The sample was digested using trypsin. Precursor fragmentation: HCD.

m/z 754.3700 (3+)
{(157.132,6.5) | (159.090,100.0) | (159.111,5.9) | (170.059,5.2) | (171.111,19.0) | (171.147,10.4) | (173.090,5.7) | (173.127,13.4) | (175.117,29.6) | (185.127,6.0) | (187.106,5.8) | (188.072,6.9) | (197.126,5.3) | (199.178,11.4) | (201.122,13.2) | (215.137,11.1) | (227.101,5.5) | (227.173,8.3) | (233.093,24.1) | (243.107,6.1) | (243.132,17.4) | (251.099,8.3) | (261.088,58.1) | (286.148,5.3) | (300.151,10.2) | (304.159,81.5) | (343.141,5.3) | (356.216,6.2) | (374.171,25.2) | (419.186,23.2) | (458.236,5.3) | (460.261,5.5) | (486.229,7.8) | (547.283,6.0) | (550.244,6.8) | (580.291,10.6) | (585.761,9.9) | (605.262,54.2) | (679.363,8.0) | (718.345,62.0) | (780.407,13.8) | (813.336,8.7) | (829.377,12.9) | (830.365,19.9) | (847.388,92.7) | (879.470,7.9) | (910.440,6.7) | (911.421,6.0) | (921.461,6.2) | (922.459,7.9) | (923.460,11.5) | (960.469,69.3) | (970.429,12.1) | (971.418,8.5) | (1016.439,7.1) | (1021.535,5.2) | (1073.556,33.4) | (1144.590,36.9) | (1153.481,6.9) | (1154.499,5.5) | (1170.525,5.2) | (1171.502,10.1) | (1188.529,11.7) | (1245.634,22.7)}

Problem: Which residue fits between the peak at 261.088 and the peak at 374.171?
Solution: The spacing comes out at 113.083. That corresponds to leucine or isoleucine (L/I), residue mass 113.084.

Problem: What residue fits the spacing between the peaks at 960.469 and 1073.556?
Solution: The interval measures 113.087 and matches leucine or isoleucine (L/I), residue mass 113.084.

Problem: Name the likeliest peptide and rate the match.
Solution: MEILDNNWTALLELWDER
Reliability: very high, 99%
Not ruled out: none close

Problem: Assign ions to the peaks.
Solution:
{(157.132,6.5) [internal-AL-CO] | (159.090,100.0) [imm(W)] | (159.111,5.9) [?] | (170.059,5.2) [?] | (171.111,19.0) [?] | (171.147,10.4) [?] | (173.090,5.7) [internal-TA] | (173.127,13.4) [?] | (175.117,29.6) [y1] | (185.127,6.0) [internal-AL] | (187.106,5.8) [?] | (188.072,6.9) [?] | (197.126,5.3) [?] | (199.178,11.4) [internal-IL-CO] | (201.122,13.2) [?] | (215.137,11.1) [internal-EI-CO] | (227.101,5.5) [?] | (227.173,8.3) [internal-IL] | (233.093,24.1) [a2] | (243.107,6.1) [?] | (243.132,17.4) [internal-EI] | (251.099,8.3) [?] | (261.088,58.1) [b2] | (286.148,5.3) [y2-H2O] | (300.151,10.2) [?] | (304.159,81.5) [y2] | (343.141,5.3) [?] | (356.216,6.2) [internal-EIL] | (374.171,25.2) [b3] | (419.186,23.2) [y3] | (458.236,5.3) [?] | (460.261,5.5) [?] | (486.229,7.8) [?] | (547.283,6.0) [?] | (550.244,6.8) [?] | (580.291,10.6) [?] | (585.761,9.9) [?] | (605.262,54.2) [y4] | (679.363,8.0) [?] | (718.345,62.0) [y5] | (780.407,13.8) [?] | (813.336,8.7) [b7-NH3] | (829.377,12.9) [y6-H2O] | (830.365,19.9) [b7] | (847.388,92.7) [y6] | (879.470,7.9) [?] | (910.440,6.7) [?] | (911.421,6.0) [?] | (921.461,6.2) [?] | (922.459,7.9) [?] | (923.460,11.5) [?] | (960.469,69.3) [y7] | (970.429,12.1) [?] | (971.418,8.5) [?] | (1016.439,7.1) [b8] | (1021.535,5.2) [?] | (1073.556,33.4) [y8] | (1144.590,36.9) [y9] | (1153.481,6.9) [?] | (1154.499,5.5) [?] | (1170.525,5.2) [b10-H2O] | (1171.502,10.1) [b10-NH3] | (1188.529,11.7) [b10] | (1245.634,22.7) [y10]}

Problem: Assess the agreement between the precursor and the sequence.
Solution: Calc. m/z 754.3684, error +2.1 ppm.

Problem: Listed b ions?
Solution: b2, b3, b7, b8 and b10.

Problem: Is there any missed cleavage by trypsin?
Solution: There are none.